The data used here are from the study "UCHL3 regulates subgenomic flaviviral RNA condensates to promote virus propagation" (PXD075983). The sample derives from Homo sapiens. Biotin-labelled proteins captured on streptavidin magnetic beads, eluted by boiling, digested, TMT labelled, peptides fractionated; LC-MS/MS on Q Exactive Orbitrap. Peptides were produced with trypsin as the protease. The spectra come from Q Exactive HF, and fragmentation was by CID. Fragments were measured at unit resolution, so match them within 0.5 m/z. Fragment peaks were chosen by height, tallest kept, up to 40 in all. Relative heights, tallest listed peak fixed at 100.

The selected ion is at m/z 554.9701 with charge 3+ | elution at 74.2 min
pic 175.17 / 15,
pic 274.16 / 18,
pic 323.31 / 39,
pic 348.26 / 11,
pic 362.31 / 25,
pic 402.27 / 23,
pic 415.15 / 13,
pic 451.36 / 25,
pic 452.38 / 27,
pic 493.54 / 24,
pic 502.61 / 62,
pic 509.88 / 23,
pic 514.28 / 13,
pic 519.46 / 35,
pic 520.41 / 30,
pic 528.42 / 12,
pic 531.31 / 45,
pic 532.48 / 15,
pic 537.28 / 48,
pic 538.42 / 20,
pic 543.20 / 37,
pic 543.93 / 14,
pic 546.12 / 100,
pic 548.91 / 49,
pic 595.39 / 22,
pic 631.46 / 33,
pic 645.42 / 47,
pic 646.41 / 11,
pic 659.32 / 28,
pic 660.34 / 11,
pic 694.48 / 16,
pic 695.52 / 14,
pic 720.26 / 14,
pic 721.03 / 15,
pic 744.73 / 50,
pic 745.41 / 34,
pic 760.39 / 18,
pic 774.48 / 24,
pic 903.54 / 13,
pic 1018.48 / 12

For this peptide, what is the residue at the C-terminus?
R (arginine).

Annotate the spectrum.
| m/z | ion |
|---|---|
| 175.17 | y1 +R |
| 274.16 | y2 +V |
| 402.27 | y3 +Q |
| 531.31 | y4 +E |
| 659.32 | y5 +Q |
| 760.39 | y6 +T |
| 1018.48 | y8 +EE |
| 509.88 | y8^2 |
| 645.42 | b3 +(tmtpro)-QLV |
| 323.31 | b3^2 |
| 774.48 | b4 +E |
| 903.54 | b5 +E |
| 452.38 | b5^2 |
| 502.61 | b6^2 +T |
| 631.46 | b8^2 +QE |
| 744.73 | b10^2 +QV |
| 514.28 | y4-17 |
| 528.42 | b2-18 |
| 548.91 | precursor-18^3 |
| 532.48 | y4 isotope |
| 646.41 | b3 isotope |
| 660.34 | y5 isotope |

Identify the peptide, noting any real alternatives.
(tmtpro)-QLVEETQEQVR
Assignment confidence: 0.99

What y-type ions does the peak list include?
y1, y2, y3, y4, y5, y6 and y8.